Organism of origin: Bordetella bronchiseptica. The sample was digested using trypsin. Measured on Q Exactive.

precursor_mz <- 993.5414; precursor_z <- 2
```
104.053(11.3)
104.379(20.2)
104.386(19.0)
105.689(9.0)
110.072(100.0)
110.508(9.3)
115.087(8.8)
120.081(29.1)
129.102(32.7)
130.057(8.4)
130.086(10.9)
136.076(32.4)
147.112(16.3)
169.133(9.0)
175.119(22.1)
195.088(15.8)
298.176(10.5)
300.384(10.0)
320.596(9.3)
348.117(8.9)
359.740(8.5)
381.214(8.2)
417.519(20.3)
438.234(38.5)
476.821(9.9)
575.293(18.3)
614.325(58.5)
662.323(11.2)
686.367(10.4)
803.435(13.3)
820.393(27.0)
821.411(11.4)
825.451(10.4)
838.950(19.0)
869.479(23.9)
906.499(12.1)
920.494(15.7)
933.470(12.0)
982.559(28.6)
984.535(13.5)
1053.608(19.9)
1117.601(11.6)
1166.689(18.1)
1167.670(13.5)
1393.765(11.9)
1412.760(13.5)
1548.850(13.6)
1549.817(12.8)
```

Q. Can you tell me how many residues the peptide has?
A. 19 amino acid residues.

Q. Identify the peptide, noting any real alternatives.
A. RTQLDALAIAIGTSHGAYK
Certainty: 99%
Alternatives: none close

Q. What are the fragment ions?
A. 110.072 (immonium H), 614.325 (b5), 438.234 (y4), 129.102 (y1-H2O), 136.076 (immonium Y), 982.559 (b9), 820.393 (y8), 869.479 (b8), 1053.608 (b10), 838.950 (b17 2+), 575.293 (y5), 1166.689 (b11), 147.112 (y1), 195.088 (int HG), 920.494 (b18 2+), 1548.850 (b15), 984.535 (precursor-H2O 2+), 803.435 (b16 2+), 906.499 (y18-H2O 2+), 933.470 (y9), 1393.765 (b14-H2O), 1117.601 (y11), 662.323 (y6), 130.086 (y1-NH3), 381.214 (y3)

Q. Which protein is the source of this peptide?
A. Fructose-1,6-bisphosphate aldolase (fba, A0ABR4R8W4), residues 184 to 202.

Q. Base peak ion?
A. mz=110.072; ion=immonium H; description=the immonium ion of histidine